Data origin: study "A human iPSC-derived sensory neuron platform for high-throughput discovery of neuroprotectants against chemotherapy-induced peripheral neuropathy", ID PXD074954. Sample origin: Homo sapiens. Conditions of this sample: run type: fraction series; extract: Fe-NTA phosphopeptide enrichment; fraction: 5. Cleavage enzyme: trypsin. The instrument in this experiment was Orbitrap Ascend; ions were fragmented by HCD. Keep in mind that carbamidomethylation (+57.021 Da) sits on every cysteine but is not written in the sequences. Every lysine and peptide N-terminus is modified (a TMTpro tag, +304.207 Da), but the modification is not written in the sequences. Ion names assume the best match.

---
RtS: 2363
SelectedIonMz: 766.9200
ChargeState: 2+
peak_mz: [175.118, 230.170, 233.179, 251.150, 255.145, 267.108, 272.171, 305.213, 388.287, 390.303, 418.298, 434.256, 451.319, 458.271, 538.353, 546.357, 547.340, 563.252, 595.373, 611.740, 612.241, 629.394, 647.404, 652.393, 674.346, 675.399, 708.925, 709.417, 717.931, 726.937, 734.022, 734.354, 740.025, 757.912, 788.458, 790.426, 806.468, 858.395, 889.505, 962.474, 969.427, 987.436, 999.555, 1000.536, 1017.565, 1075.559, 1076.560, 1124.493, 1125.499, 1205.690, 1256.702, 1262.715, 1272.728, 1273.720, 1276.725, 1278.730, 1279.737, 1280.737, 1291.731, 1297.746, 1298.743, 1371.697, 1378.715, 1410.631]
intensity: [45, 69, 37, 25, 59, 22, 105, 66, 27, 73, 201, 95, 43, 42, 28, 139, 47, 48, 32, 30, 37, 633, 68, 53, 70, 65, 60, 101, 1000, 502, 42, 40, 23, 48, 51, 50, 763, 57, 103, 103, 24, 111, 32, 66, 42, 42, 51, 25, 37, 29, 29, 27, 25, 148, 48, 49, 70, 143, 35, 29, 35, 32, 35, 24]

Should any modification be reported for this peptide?
Yes, modified as follows: phosphorylation on T3.

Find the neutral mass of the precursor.
Neutral mass = 2 × (m/z − 1.00728) = 1531.825 Da.

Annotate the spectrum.
305.213  tag ion
390.303  a1
418.298  b1
451.319  y1
538.353  y2
546.357  b2
595.373  y3
629.394  b3-H3PO4
652.393  y4
709.417  y5
717.931  prec-H3PO4^2
757.912  prec-H2O^2
788.458  y6-H2O
806.468  y6
889.505  y7-H3PO4
1017.565  y8-H3PO4

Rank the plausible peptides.
LQT[+79.9663]PGGGSK
P(correct): 99%

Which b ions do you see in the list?
b1 and b2.